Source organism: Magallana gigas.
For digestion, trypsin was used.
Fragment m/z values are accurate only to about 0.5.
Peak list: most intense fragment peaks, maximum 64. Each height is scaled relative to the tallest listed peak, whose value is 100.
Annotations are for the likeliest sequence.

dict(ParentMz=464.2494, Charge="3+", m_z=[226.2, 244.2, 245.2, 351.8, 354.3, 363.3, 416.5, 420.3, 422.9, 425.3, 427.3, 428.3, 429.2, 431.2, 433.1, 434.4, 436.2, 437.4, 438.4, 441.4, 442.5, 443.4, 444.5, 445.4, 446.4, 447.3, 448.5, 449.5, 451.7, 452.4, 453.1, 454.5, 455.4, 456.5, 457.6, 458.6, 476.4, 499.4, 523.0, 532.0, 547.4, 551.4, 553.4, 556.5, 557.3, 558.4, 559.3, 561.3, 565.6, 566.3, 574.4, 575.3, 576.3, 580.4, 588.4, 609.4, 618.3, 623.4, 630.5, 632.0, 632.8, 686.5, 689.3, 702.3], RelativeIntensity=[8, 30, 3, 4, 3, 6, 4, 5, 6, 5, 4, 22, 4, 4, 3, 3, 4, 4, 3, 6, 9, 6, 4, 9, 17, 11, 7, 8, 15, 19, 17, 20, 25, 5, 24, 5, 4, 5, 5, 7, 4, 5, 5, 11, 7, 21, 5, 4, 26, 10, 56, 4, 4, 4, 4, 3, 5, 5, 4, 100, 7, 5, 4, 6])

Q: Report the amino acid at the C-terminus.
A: K = lysine.

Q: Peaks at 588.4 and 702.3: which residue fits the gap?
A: The observed gap, 113.9, agrees with the residue mass of asparagine (N), 114.0.

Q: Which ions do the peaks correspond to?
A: [(632.0, "y11(2+)"), (574.4, "b10(2+)"), (244.2, "y2"), (558.4, "y10(2+) or b5-18"), (226.2, "y2-18"), (702.3, "y6"), (576.3, "b5"), (588.4, "y5"), (689.3, "b6")]

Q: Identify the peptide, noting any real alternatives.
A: KFADNINKSEPK
Conf.: 99%

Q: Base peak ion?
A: Assignment for m/z 632.0: y11(2+), i.e. the last 11 residues (FADNINKSEPK), charge 2+.

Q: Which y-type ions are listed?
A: y2, y5, y6 and y11.

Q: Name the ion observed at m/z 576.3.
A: Peak m/z 576.3 -> b5: the first 5 residues (KFADN), charge 1+.

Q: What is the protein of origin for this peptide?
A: Retinol dehydrogenase 13 (A0A8W8I7C1), residues 154 to 165 (shared; other genes: 5).